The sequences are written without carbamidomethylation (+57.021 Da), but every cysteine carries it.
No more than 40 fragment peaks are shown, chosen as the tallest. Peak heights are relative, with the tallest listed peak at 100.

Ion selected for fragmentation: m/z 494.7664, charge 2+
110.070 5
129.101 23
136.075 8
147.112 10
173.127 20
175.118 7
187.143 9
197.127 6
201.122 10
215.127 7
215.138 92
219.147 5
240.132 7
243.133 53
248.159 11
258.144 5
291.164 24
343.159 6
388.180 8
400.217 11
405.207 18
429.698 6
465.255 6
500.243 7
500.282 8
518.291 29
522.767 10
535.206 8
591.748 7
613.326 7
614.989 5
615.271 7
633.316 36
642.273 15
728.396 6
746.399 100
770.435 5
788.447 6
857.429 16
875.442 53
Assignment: IELDLNSGK (very high, 99%)
PTMs: none
Monoisotopic mass: 987.5237 Da
Mass error: -5.5 ppm
Intensity explained: 70%
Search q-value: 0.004
Measured neutral mass: 987.518 Da
Peaks accounted for: 129.101 = y(1)-H2O, 147.112 = y(1), 215.138 = a(2), 243.133 = b(2), 291.164 = y(3), 343.159 = DLN internal, 388.180 = y(4)-NH3, 405.207 = y(4), 500.282 = y(5)-H2O, 518.291 = y(5), 633.316 = y(6), 728.396 = y(7)-H2O, 746.399 = y(7), 857.429 = y(8)-H2O, 875.442 = y(8)

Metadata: The protein sample was treated with trypsin for digestion. Fragmentation by HCD; spectra measured on Orbitrap Fusion Lumos.